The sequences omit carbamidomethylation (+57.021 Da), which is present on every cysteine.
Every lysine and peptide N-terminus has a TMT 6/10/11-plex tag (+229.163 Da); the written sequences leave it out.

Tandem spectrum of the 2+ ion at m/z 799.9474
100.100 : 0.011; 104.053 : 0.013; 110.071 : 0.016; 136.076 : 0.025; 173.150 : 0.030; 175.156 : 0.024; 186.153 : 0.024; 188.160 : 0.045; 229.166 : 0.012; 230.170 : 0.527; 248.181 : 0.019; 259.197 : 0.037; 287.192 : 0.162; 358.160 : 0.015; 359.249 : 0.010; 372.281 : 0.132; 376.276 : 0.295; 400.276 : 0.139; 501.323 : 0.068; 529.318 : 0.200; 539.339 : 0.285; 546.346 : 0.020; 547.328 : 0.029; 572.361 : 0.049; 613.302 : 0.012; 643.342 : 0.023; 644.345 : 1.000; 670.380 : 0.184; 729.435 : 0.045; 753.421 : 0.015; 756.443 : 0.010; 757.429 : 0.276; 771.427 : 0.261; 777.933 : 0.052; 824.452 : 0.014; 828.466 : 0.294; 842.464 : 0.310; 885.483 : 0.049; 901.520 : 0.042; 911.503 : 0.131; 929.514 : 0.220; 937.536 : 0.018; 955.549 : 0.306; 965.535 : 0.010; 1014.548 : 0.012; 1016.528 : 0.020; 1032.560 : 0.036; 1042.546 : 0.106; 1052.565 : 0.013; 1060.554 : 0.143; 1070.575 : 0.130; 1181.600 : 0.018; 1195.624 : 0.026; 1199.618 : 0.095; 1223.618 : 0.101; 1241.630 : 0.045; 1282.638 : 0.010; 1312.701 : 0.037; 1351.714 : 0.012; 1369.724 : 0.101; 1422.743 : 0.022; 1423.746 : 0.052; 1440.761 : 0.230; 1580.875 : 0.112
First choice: GLEDIATMYK (99%)
Modifications: only the fixed ones; Formula: C66[13C]8H121N13[15N]2O21S; Precursor mass error: +0.7 ppm; Explained intensity: 84%; Bonds covered: 9 of 9; Protein match: Catabolite control protein A (ccpA, P67655); Protein positions: 81-90; Organism: Staphylococcus aureus; Observed mass: 1597.880 Da
Annotation:
376.28  y1
539.34  y2
670.38  y3
771.43  y4
842.46  y5
955.55  y6
1070.58  y7
1199.62  y8
1312.70  y9
287.19  b1
400.28  b2
529.32  b3
644.35  b4
757.43  b5
828.47  b6
929.51  b7
1060.55  b8
1223.62  b9
359.25  y1-17
753.42  y4-18
824.45  y5-18
937.54  y6-18
1052.57  y7-18
1181.60  y8-18
911.50  b7-18
1042.55  b8-18
259.20  a1
372.28  a2
501.32  a3
729.44  a5
901.52  a7
1032.56  a8
1195.62  a9
358.16  internal LED
104.05  M immonium
136.08  Y immonium
230.17  cleaved tag

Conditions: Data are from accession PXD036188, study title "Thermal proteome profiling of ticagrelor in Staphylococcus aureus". Sample organism: Staphylococcus aureus. The protease here was trypsin. Tandem mass spectra were obtained on Q Exactive.